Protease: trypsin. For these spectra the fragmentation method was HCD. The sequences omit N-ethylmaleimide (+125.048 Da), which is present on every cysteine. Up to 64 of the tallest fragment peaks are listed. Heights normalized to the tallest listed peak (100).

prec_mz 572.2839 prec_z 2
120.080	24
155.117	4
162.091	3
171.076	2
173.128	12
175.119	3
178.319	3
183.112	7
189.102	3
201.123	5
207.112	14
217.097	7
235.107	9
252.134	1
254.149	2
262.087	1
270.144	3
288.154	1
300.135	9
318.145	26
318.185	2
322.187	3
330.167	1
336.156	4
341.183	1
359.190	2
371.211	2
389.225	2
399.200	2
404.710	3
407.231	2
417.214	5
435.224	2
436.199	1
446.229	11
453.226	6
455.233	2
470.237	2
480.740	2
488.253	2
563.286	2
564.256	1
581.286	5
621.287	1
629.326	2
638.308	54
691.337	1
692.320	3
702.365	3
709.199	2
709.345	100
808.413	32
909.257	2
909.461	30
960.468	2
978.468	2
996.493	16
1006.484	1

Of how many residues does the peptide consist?
The peptide has 10 residues.

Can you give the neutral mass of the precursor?
Applying (m/z − 1.00728) × 2 yields 1142.553 Da.

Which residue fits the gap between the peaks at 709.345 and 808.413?
Measured gap 99.068 versus residue mass 99.068: a match to valine (V).

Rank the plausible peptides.
FSTVAGQMFR, probability 99%

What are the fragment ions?
y6 = 709.35; y5 = 638.31; y7 = 808.41; y8 = 909.46; b3-H2O = 318.15; imm. F = 120.08; y9 = 996.49; a2 = 207.11; int(TV-CO) = 173.13; y8-H2O++ = 446.23; b2 = 235.11; int(TV-H2O) = 183.11; b2-H2O = 217.10; y3 = 453.23; int(TV) = 201.12; y4 = 581.29; b4-H2O = 417.21; b3 = 336.16; int(STV-H2O) = 270.14; y1 = 175.12; y2 = 322.19; y6-NH3 = 692.32; y7++ = 404.71; a4 = 407.23; int(STVA) = 359.19; y8++ = 455.23; b4 = 435.22; b6 = 563.29; b5-H2O = 488.25; y5-NH3 = 621.29; y3-NH3 = 436.20; b7 = 691.34; y4-NH3 = 564.26; int(STV) = 288.15